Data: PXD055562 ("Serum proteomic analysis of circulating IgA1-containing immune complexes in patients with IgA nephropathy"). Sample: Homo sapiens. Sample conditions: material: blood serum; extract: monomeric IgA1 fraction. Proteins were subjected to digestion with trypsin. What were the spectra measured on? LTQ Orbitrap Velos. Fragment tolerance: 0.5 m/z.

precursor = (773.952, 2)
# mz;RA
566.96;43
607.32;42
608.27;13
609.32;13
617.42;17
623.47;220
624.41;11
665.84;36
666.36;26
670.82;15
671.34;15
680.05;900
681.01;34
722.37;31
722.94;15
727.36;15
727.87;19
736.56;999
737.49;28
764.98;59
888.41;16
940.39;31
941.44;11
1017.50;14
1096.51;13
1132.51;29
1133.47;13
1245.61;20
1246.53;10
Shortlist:
* LSLHRPALEDLLLG | 99%
Mods: none | Calculated mass: 1545.8879 Da | Explained intensity: 89% | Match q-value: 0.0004
Matched peaks: 566.96 b10^2+ | 607.32 b5 | 608.27 b5 13C | 623.47 b11^2+ | 680.05 b12^2+ | 736.56 b13^2+ | 764.98 precursor-H2O^2+ | 888.41 b8 | 940.39 y9 | 941.44 y9 13C | 1017.50 b9 | 1132.51 b10 | 1133.47 b10 13C | 1245.61 b11 | 1246.53 b11 13C